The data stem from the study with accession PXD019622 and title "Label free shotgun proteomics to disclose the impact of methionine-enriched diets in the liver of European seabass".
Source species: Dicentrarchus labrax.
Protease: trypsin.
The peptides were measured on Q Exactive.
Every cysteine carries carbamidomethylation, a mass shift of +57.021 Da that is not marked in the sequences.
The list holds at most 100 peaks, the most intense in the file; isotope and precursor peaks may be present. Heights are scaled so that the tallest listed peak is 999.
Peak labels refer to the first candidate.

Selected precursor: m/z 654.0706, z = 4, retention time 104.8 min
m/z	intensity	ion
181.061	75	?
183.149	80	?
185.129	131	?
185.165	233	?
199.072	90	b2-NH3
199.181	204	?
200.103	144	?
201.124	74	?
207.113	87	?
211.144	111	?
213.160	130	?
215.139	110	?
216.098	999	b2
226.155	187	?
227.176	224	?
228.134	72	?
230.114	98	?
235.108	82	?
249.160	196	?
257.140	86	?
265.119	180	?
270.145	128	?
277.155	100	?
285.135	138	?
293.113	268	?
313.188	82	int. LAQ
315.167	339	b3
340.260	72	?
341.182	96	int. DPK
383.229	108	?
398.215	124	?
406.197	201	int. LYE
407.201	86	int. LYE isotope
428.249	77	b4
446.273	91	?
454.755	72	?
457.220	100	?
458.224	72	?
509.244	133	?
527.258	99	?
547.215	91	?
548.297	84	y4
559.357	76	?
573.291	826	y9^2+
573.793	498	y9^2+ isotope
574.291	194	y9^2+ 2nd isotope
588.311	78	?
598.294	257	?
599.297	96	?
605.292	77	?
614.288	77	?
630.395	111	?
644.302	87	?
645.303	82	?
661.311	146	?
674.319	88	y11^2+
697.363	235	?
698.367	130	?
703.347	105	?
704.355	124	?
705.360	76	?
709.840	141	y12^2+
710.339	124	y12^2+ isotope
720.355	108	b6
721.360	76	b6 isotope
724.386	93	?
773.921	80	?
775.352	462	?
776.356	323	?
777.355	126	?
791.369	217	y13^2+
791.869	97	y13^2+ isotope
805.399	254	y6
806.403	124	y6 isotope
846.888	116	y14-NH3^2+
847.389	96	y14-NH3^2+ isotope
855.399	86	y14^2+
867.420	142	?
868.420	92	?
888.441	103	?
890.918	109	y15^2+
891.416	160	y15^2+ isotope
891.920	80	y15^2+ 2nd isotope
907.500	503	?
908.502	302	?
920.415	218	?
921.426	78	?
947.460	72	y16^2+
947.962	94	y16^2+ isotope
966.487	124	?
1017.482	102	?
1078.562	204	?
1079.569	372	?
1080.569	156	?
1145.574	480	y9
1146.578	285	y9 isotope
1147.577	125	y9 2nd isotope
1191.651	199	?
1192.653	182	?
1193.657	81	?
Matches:
* TNVLYELAQYASDPKDQENMRK (confident, 99%)
Theoretical neutral mass: 2612.2541 Da | Error: -0.3 ppm | Residues the ladder does not order: T1-N2, Y5-E6, S12-D13, P14-D16, Q17-E18, N19-K22